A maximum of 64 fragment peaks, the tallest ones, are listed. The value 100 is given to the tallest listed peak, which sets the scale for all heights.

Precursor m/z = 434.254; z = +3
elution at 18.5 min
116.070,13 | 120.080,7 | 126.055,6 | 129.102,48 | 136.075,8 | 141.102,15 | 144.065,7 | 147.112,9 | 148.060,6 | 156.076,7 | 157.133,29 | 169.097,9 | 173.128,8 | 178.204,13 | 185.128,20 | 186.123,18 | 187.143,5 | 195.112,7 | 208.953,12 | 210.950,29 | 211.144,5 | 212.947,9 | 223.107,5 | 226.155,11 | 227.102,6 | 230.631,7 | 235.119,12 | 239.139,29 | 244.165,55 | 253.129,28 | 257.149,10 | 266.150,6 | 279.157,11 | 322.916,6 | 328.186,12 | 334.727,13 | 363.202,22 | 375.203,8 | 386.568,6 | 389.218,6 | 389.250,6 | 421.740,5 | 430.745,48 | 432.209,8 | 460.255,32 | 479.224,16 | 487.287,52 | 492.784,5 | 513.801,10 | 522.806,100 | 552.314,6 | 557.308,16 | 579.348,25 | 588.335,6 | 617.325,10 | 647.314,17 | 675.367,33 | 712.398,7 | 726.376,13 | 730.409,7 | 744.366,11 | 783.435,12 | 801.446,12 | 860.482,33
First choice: (ac)-TIAIGKSSKEPK
Reliability: 0.99
Modified residues: acetylation on the N-terminus
Matched intensity: 57%
Bond coverage: 8 of 11
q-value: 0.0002
Protein: Photosystem II D2 protein (psbD, Q6YXN8)
Residues: 2-13
Species: Physcomitrium patens
Peaks accounted for:
- y1+, 147.112
- y2+, 244.165
- y5+, 588.335
- y6+, 675.367
- y8+, 860.482
- y8++, 430.745
- y9++, 487.287
- y10++, 522.806
- y11++, 579.348
- y11+++, 386.568
- b1+, 144.065
- b2+, 257.149
- b3+, 328.186
- y1-H2O+, 129.102
- y2-H2O+, 226.155
- y8-H2O++, 421.740
- y10-H2O++, 513.801
- b2-H2O+, 239.139
- a1+, 116.070
- int. IA-CO, 157.133
- int. IA, 185.128
- int. GK, 186.123
- int. EP, 227.102
- int. SSKE, 432.209

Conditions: Sample organism: Physcomitrium patens. Recorded for this sample: material: gametophore; extract: endogenous peptides. Take into account that no protease digestion was applied to these peptides. Acquisition: HCD on Q Exactive HF.